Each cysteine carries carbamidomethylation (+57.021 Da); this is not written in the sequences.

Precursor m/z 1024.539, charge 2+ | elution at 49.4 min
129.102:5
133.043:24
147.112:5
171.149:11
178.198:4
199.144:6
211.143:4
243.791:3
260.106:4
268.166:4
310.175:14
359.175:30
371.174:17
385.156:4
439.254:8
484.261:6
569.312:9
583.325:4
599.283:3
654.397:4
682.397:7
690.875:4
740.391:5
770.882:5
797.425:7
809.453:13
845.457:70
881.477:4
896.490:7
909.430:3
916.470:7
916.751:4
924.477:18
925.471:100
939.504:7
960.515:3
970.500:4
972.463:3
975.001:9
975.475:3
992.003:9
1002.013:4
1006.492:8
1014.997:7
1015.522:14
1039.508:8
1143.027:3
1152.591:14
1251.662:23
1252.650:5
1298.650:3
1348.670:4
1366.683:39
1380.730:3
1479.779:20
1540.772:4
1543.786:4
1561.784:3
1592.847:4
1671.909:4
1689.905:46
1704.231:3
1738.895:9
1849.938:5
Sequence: VVCPLIDVIDDRTLEYK
How sure: 99%
Modified residues: only the fixed ones
Backbone bonds with an ion: 13 of 16
Precursor neutral mass: 2047.063 Da
Stretches of unproven order: R12-E15
Ion assignments:
m/z 129.102: y1-H2O
m/z 133.043: imm C(cam)
m/z 147.112: y1
m/z 171.149: a2
m/z 199.144: b2
m/z 211.143: PL internal
m/z 260.106: VC internal
m/z 310.175: y2
m/z 359.175: b3
m/z 371.174: CPL internal
m/z 439.254: PLID internal
m/z 484.261: CPLI internal
m/z 569.312: b5
m/z 654.397: a6
m/z 682.397: b6
m/z 740.391: y12(2+)
m/z 797.425: b7
m/z 809.453: y6
m/z 845.457: y14(2+)
m/z 896.490: b8
m/z 916.470: y15-H2O(2+)
m/z 924.477: y7
m/z 925.471: y15(2+)
m/z 975.001: y16(2+)
m/z 1015.522: parent-H2O(2+)
m/z 1039.508: y8
m/z 1152.591: y9
m/z 1251.662: y10
m/z 1348.670: y11-H2O
m/z 1366.683: y11
m/z 1479.779: y12
m/z 1592.847: y13
m/z 1671.909: y14-H2O
m/z 1689.905: y14
m/z 1738.895: b15
m/z 1849.938: y15

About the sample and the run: Sample details: run type: standard. Ion dissociation was performed by HCD. The sample consists of synthetic peptides.